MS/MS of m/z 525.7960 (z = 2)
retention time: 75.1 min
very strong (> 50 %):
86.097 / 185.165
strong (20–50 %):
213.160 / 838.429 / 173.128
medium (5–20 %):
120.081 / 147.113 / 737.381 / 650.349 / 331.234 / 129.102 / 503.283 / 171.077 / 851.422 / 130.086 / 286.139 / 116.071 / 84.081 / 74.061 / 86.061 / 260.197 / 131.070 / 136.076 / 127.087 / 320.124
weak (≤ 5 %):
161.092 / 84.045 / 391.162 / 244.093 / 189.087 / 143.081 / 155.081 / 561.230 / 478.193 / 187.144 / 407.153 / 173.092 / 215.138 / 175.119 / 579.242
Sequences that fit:
  VLTSFGDAIK - 99%
PTMs: none
Molecular formula: C48H79N11O15
Calculated monoisotopic mass: 1049.5757 Da
Matched intensity: 80%
Bond coverage: 7 of 9
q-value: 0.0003
From protein: Hemoglobin subunit epsilon (HBE1, P02100)
Observed mass: 1049.577 Da
Residues whose order the peaks leave open: V1-L2, G6-D7
Explained peaks: imm. T 74.061, imm. K-NH3 84.081, imm. L/I 86.097, imm. F 120.081, y1-H2O+ 129.102, y1-NH3+ 130.086, y1+ 147.113, TS-CO internal 161.092, TS-H2O internal 171.077, a2+ 185.165, LT-CO internal 187.144, TS internal 189.087, b2+ 213.160, LT internal 215.138, GDA internal 244.093, y2+ 260.197, FGD internal 320.124, y3+ 331.234, FGDA internal 391.162, SFGD internal 407.153, y5+ 503.283, y6+ 650.349, y7+ 737.381, y8+ 838.429

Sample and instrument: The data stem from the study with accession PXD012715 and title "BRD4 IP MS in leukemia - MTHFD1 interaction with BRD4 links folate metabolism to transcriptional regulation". Biological source: Homo sapiens. Protein digestion was performed with trypsin. Fragmentation was carried out by HCD, with Q Exactive as the instrument.